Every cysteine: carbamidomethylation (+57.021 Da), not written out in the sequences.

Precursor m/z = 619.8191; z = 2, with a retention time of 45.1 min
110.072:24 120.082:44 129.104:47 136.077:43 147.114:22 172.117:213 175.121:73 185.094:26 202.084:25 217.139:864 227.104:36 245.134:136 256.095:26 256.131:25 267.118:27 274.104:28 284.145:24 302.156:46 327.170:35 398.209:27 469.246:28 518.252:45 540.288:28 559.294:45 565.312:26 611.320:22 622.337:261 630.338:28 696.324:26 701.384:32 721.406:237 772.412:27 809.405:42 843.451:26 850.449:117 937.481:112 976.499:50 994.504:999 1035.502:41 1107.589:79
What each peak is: 175.121 y1; 565.312 y4; 622.337 y5; 721.406 y6; 850.449 y7; 937.481 y8; 469.246 y8^2; 994.504 y9; 1107.589 y10; 245.134 b2; 302.156 b3; 976.499 y9-H2O; 284.145 b3-H2O; 217.139 a2; 256.095 internal GSE-H2O; 274.104 internal GSE; 136.077 Y immonium
Ranked matches:
  MIGSEVGNYLR (very high)
Formula: C53H87N15O17S | Precursor mass error: +9.0 ppm | Intensity explained: 77% | Species: Homo sapiens | Residues whose order the peaks leave open: N8-L10

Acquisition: Sample: Homo sapiens. The experiment used HCD for fragmentation.